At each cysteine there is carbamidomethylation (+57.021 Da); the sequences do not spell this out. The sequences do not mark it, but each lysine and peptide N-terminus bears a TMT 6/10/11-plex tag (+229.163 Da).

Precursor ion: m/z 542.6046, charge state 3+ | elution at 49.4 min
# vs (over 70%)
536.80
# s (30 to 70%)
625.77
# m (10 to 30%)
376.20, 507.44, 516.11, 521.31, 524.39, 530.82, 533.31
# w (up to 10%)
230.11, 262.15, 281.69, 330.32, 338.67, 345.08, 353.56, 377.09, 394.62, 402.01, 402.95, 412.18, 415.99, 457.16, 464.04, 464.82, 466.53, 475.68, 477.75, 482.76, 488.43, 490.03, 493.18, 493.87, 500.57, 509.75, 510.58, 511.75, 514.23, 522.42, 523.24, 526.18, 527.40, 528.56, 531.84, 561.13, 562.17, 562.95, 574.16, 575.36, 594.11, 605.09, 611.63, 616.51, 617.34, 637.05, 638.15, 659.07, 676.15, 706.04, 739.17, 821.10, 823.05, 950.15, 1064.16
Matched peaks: y1 (376.20), y2 (562.17), y2++ (281.69), y3 (676.15), y3++ (338.67), b3 (605.09), b6 (950.15), b6++ (475.68), b8++ (625.77), p-H2O+++ (536.80), y1 13C (377.09)
Assignment: SCQTDENWK (prob. 0.99)
Chemical formula: C63[13C]8H110N16[15N]2O23S | Calculated mass: 1624.7921 Da | Mass error: -0.1 ppm | Cleavages seen: 4 of 8 | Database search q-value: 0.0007 | Organism: Mus musculus | Precursor neutral mass: 1624.792 Da

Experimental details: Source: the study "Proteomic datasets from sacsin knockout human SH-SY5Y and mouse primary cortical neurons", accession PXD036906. The sample analysed here came from Mus musculus. Proteins were digested with trypsin. Precursor fragmentation: CID. Fragment tolerance: 0.5 m/z.